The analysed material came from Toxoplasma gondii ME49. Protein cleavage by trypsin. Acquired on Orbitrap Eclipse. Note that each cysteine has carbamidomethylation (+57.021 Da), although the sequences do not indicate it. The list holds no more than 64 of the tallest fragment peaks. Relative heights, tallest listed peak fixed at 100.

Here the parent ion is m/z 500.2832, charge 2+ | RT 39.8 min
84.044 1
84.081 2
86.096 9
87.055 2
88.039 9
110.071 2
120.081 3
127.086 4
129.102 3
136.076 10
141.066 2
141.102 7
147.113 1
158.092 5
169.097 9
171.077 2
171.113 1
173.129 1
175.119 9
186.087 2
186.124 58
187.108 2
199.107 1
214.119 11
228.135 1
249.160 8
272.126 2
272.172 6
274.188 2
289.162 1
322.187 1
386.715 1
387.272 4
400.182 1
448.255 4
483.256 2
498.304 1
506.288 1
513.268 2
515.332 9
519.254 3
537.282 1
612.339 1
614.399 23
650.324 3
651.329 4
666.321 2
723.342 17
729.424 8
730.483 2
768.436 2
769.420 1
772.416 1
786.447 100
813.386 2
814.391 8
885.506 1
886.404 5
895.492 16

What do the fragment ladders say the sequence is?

Precursor: m/z 500.2832; charge: 2+; neutral mass: 998.552 Da.

y ions in order from the C-terminus, measured from water plus a proton (19.018):
y1 175.119: +156.101 = R
y2 274.188: +99.069 = V
y3 387.272: +113.084 = L/I
y4 515.332: +128.060 = Q
y5 614.399: +99.067 = V
y6 729.424: +115.025 = D
y7 786.447: +57.023 = G
Remainder from the last y ion to MH+: 213.11 = a gap (could be G + R, or N + V, in either order)

From these steps alone: [gap 213.11]GDVQLVR. L stands for leucine or isoleucine, which have the same mass.

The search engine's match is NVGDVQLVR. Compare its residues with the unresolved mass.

213.11 = NV (calculated 213.111)
The whole peptide comes to 998.551 Da, against 998.552 measured.

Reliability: very high
Fragment annotation:
m/z 175.119: y1
m/z 274.188: y2
m/z 387.272: y3
m/z 515.332: y4
m/z 614.399: y5
m/z 729.424: y6
m/z 786.447: y7
m/z 214.119: b2
m/z 158.092: y1-17
m/z 498.304: y4-17
m/z 768.436: y7-18
m/z 769.420: y7-17
m/z 87.055: a1
m/z 186.124: a2
m/z 228.135: int VQ
m/z 272.126: int VGD
m/z 400.182: int GDVQ
m/z 84.044: imm. Q-17
m/z 86.096: imm. L/I
m/z 88.039: imm. D